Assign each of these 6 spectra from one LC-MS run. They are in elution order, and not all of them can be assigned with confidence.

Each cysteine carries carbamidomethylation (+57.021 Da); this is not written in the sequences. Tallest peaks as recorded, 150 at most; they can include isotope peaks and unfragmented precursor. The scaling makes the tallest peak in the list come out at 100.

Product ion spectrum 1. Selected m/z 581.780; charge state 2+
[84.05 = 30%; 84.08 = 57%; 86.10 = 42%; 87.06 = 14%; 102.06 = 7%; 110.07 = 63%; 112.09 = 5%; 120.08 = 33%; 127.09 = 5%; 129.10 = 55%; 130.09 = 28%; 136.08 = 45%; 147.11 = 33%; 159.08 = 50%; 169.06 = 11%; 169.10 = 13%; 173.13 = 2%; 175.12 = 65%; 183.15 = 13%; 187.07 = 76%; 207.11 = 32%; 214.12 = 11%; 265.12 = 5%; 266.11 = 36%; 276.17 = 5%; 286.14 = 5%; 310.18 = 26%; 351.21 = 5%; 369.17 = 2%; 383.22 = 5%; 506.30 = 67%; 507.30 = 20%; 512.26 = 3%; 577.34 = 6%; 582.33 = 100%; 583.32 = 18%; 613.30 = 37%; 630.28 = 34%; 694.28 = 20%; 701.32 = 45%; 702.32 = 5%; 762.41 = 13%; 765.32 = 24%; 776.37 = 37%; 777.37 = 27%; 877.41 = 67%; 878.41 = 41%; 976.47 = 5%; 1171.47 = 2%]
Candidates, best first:
* DAVTYTEHAR (90%)
Chemical formula: C49H75N15O18; Intensity explained: 44%; Bonds covered: 7 of 9
Peak identities: y1 (175.12), y3 (383.22), y4 (512.26), y5 (613.30), y6 (776.37), y7 (877.41), y8 (976.47), b2 (187.07), b3 (286.14), b2-H2O (169.06), b4-H2O (369.17), a2 (159.08), internal TY (265.12), immonium E-H2O (84.05), immonium E (102.06), immonium H (110.07), immonium R-NH3 (112.09), immonium Y (136.08), y6+i (777.37), y7+i (878.41)

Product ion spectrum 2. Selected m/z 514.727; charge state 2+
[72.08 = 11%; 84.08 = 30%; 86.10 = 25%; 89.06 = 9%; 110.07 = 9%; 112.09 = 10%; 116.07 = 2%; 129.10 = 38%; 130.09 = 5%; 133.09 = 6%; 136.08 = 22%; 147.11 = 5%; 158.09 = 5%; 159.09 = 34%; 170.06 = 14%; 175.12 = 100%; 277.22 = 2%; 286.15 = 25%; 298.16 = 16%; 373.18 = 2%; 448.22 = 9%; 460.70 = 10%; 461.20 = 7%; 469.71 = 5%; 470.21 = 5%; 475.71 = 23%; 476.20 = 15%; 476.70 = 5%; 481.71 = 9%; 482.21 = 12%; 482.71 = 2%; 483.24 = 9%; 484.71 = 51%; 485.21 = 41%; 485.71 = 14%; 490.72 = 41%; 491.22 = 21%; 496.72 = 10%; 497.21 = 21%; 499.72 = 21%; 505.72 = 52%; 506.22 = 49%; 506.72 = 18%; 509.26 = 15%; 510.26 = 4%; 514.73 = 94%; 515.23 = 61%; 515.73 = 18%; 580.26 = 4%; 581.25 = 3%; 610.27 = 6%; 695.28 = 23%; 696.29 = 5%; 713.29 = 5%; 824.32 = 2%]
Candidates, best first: no reliable match

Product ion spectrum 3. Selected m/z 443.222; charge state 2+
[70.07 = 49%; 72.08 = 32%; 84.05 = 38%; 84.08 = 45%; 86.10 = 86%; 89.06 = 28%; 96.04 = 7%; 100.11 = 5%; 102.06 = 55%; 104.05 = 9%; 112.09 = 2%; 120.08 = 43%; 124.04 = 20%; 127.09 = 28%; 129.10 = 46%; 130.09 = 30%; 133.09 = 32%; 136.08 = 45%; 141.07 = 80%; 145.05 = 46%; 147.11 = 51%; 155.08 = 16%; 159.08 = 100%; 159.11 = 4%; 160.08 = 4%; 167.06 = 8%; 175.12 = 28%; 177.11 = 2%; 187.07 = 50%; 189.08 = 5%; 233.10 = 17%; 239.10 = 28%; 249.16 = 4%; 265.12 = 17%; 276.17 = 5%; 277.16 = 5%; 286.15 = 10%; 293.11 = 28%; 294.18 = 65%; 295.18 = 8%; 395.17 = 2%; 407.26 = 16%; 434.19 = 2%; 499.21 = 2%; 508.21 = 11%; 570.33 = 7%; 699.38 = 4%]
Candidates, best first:
* GEEYLFK (90%)
Chemical formula: C42H60N8O13; Intensity explained: 61%; Bonds covered: 5 of 6
Peak identities: y1 (147.11), y2 (294.18), y3 (407.26), y4 (570.33), y5 (699.38), b2 (187.07), y1-H2O (129.10), y1-NH3 (130.09), y2-H2O (276.17), y2-NH3 (277.16), a2 (159.08), internal EY-CO (265.12), internal EY (293.11), immonium E-H2O (84.05), immonium K-NH3 (84.08), immonium L/I (86.10), immonium E (102.06), immonium F (120.08), immonium Y (136.08), a2+i (160.08), y2+i (295.18)

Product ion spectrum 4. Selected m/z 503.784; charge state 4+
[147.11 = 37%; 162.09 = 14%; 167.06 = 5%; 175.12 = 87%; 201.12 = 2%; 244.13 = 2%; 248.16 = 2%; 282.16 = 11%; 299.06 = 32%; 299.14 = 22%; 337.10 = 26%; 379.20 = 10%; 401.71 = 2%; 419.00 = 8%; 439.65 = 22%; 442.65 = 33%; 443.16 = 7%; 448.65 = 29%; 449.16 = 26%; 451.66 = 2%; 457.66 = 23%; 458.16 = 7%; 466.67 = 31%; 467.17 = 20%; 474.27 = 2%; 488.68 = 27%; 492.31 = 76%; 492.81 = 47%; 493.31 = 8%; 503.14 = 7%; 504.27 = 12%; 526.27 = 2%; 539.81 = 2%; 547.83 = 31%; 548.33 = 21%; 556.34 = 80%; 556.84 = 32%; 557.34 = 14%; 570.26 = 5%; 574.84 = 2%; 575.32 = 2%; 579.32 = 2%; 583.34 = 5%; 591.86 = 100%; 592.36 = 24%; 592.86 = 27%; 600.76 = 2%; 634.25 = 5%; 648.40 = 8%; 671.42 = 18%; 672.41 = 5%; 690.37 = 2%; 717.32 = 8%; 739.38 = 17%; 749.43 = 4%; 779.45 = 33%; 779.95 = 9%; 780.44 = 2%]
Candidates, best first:
* YYKDFLAQGVRPSALKR (99%)
Chemical formula: C93H146N26O24; Intensity explained: 59%; Bonds covered: 8 of 16
Peak identities: y1 (175.12), y6 (671.42), y9^2 (492.31), y10^2 (556.34), y11^2 (591.86), y12^2 (648.40), y14^2 (779.45), b4 (570.26), b5 (717.32), y10-NH3^2 (547.83), y11-NH3^2 (583.34), a2 (299.14), internal KD (244.13), y9^2+i (492.81), y9^2+2i (493.31), y10-NH3^2+i (548.33), y10^2+i (556.84), y10^2+2i (557.34), y11^2+i (592.36), y11^2+2i (592.86), y14^2+i (779.95)

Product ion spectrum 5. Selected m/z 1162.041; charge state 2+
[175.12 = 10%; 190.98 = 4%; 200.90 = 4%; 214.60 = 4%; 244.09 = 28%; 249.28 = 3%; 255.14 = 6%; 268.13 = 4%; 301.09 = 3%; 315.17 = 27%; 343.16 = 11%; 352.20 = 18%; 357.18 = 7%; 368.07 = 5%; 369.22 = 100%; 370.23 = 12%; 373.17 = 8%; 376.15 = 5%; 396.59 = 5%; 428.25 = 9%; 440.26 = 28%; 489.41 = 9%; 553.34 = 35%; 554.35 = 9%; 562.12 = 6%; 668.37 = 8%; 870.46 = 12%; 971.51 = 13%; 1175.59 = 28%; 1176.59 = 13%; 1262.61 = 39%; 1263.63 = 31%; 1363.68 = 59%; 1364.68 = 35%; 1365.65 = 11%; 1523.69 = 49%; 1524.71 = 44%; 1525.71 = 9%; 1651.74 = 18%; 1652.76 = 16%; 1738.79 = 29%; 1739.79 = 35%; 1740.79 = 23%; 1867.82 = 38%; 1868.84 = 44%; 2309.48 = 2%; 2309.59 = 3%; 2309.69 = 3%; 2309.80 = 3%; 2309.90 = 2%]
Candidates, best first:
* IGEGVESQCTSGFTAMDIAPPR (99%)
Chemical formula: C97H155N27O35S2; Intensity explained: 77%; Bonds covered: 15 of 21
Peak identities: y1 (175.12), y3 (369.22), y4 (440.26), y5 (553.34), y6 (668.37), y8 (870.46), y9 (971.51), y11 (1175.59), y12 (1262.61), y13 (1363.68), y14 (1523.69), y15 (1651.74), y16 (1738.79), y17 (1867.82), b4 (357.18), y2-NH3 (255.14), y3-NH3 (352.20), internal GEG (244.09), internal GEGV (343.16), internal GVES (373.17), y3+i (370.23), y5+i (554.35), y11+i (1176.59), y13+i (1364.68), y16+i (1739.79), y16+2i (1740.79), y17+i (1868.84)

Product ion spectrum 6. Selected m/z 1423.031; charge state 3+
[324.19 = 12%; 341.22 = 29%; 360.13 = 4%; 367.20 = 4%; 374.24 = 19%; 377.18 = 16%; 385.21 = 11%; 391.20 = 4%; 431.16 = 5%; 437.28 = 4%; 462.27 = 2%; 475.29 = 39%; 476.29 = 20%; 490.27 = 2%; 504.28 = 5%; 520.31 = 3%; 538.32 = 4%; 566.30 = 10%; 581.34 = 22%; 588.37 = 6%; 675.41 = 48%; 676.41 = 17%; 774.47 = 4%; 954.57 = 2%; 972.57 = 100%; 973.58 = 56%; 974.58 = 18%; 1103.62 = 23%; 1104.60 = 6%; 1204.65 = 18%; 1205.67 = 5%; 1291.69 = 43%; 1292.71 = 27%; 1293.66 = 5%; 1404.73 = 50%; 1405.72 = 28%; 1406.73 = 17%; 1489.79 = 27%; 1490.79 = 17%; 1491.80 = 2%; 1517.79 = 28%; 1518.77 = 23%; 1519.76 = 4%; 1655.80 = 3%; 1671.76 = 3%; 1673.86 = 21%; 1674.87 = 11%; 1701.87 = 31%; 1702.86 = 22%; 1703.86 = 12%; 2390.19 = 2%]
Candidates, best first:
* ILNYVNELCERLPSPM(ox)GESAVDCAQLSTMPTVSLTIGGK (90%)
Chemical formula: C181H300N48O62S4; Intensity explained: 74%; Bonds covered: 13 of 38
Peak identities: y4 (374.24), y5 (475.29), y6 (588.37), y7 (675.41), y8 (774.47), y10 (972.57), y11 (1103.62), y12 (1204.65), y13 (1291.69), b3 (341.22), b4 (504.28), b12 (1517.79), b14 (1701.87), y10-H2O (954.57), b3-NH3 (324.19), a4 (476.29), a12 (1489.79), a14 (1673.86), internal CAQ (360.13), internal NYV (377.18), internal LNY (391.20), internal PM(ox)GE (431.16), y7+i (676.41), y10+i (973.58), y10+2i (974.58), a12+i (1490.79), a12+2i (1491.80), a14+i (1674.87), b14+i (1702.86), b14+2i (1703.86)

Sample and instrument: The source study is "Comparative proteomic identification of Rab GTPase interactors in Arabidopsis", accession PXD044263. Origin (species): Arabidopsis thaliana. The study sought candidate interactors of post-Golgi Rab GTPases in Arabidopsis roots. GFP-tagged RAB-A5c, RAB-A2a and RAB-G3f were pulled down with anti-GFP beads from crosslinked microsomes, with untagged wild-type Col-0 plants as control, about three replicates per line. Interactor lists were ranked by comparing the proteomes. Conditions of this sample: strain: Col-0; material: roots; treatment: naphthyl acetic acid; dose: 5 µM; time: 3 days after treatment (17 days growth); medium: 0.3x Murashige and Skoog, 1% sucrose, liquid; extract: anti-GFP co-immunoprecipitation of crosslinked microsomes. Cleavage enzyme: trypsin. What were the spectra measured on? Q Exactive.